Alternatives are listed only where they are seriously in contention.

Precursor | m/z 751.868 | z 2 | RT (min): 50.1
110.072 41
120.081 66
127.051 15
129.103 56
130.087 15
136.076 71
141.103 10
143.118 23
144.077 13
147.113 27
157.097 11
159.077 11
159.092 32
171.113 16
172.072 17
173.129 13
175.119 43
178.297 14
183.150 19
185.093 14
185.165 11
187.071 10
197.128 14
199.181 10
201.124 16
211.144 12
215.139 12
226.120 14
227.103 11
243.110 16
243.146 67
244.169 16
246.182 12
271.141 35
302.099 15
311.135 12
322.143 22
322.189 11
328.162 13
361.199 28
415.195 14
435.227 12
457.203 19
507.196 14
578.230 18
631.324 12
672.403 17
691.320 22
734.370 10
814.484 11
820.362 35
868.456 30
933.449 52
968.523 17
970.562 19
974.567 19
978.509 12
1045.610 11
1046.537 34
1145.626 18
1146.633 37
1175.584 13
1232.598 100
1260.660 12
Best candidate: (+57.02)-NVGEIIELAGC(+57.02)DR [probable]
Mods: carbamidomethylation on the N-terminus and carbamidomethylation on C11; Calculated mass: 1501.7195 Da; Matched intensity: 35%; Observed mass: 1501.721 Da; Order not shown by the fragments: G10-D12
Peak annotations:
144.077 → a1
172.072 → b1
175.119 → y1
243.146 → a2
271.141 → b2
311.135 → b3-NH3
328.162 → b3
457.203 → b4
507.196 → y4
578.230 → y5
691.320 → y6
820.362 → y7
933.449 → y8
1046.537 → y9
1175.584 → y10
1232.598 → y11

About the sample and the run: Proteolytic enzyme: trypsin. Instrument and fragmentation method: Orbitrap Fusion Lumos, HCD.